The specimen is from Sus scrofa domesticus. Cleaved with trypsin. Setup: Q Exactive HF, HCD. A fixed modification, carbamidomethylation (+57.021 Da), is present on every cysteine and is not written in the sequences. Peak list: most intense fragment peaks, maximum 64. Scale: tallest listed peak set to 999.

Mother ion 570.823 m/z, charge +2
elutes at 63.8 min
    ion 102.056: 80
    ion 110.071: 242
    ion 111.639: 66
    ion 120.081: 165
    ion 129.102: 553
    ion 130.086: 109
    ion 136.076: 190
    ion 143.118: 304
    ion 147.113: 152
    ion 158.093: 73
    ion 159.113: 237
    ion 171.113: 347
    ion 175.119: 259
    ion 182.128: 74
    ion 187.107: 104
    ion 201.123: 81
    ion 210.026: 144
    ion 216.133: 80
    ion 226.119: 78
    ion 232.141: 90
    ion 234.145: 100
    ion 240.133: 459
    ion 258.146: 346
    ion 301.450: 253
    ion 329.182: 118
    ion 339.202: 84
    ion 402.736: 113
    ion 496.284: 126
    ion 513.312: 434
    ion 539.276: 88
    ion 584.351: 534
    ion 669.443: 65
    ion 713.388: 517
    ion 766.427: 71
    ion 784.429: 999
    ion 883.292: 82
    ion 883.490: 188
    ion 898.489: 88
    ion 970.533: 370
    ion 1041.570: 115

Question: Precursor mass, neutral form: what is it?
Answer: 1139.631 Da, which is the difference m/z − 1.00728 multiplied by 2.

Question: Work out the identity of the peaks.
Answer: 102.056 immonium E, 143.118 a2, 158.093 y1-NH3, 159.113 internal SV-CO, 171.113 b2, 175.119 y1, 187.107 internal SV, 226.119 internal PQ, 240.133 b3-H2O, 258.146 b3, 329.182 internal ASVA, 339.202 b4-H2O, 496.284 y4-NH3, 513.312 y4, 539.276 b6-H2O, 584.351 y5, 713.388 y6, 766.427 y7-H2O, 784.429 y7, 883.490 y8, 970.533 y9, 1041.570 y10

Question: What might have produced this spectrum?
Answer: VASVAEAPQLR
Reliability: near certain
Competing matches: n/a

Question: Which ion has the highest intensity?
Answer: At m/z 784.429: y7, corresponding to the last 7 residues (AEAPQLR), charge 1+.

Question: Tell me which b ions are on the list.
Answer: b2 and b3.